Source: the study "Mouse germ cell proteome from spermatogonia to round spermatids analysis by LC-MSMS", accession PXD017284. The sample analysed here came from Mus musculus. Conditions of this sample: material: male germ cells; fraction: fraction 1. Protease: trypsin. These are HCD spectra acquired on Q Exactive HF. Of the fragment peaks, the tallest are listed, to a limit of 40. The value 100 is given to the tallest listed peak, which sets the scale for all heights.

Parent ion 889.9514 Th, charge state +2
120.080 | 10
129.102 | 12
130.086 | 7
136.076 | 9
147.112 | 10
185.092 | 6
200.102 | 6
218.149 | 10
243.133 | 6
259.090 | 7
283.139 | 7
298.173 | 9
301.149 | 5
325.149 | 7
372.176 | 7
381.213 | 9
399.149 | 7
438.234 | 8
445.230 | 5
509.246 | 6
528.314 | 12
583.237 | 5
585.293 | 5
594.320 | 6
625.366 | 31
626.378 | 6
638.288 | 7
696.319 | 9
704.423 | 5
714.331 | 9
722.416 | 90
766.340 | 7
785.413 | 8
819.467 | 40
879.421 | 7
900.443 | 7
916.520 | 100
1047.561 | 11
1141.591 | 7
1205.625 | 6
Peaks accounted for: 916.520 -> y9, 722.416 -> y7, 819.467 -> y8, 625.366 -> y6, 129.102 -> y1-H2O, 528.314 -> y5, 1047.561 -> y10, 147.112 -> y1, 714.331 -> b7-H2O, 298.173 -> b3-H2O, 372.176 -> IEE internal, 283.139 -> PQG internal, 130.086 -> y1-NH3, 259.090 -> EE internal, 594.320 -> y12-H2O++, 185.092 -> b2-H2O, 1205.625 -> y12, 243.133 -> IE internal, 445.230 -> b4
Top hit: TTIEESAMPPPPPQGVK (prob. 99%)
Modified residues: none | Formula: C78H127N19O26S | Monoisotopic mass: 1777.8920 Da | Error: -2.1 ppm | Matched intensity: 71% | Neutral mass: 1777.888 Da | Order not shown by the fragments: T1-E4, S6-A7, P13-V16